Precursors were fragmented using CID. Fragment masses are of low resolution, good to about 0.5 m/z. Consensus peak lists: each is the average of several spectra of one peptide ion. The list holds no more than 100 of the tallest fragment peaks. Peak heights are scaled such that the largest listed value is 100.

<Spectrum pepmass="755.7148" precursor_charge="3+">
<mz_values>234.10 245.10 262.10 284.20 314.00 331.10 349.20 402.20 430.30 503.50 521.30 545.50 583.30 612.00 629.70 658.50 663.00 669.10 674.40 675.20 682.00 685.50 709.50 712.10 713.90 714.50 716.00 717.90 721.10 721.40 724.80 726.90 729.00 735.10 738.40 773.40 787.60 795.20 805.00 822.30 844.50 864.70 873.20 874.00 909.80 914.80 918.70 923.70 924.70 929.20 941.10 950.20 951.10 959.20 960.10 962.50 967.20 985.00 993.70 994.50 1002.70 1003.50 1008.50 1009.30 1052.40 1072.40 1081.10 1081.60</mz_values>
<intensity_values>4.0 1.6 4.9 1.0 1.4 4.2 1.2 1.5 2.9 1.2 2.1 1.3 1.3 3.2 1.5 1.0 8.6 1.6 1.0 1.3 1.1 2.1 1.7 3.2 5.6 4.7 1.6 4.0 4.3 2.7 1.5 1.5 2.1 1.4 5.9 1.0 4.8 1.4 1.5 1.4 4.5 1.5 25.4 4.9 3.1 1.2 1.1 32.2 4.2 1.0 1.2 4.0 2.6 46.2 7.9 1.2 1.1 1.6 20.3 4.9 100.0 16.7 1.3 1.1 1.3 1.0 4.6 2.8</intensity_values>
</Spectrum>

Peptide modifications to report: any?
No.

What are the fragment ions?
{"y4": 430.30, "y11(2+)": 612.00, "y12(2+) +F": 685.50, "y13(2+) +G": 713.90, "y14(2+) +F": 787.60, "y15(2+) +N": 844.50, "y16(2+) +G": 873.20, "y17(2+) +T": 923.70, "y18(2+) +A": 959.20, "y19(2+) +S": 1002.70, "y20(3+) +F": 717.90, "b2 +NF": 262.10, "b5 +SAT": 521.30, "y19-H2O(2+)": 993.70, "b3-H2O": 331.10, "a2": 234.10}

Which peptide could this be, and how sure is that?
NFSATGNFGFGIQEHIDLGIK
Confidence: 0.99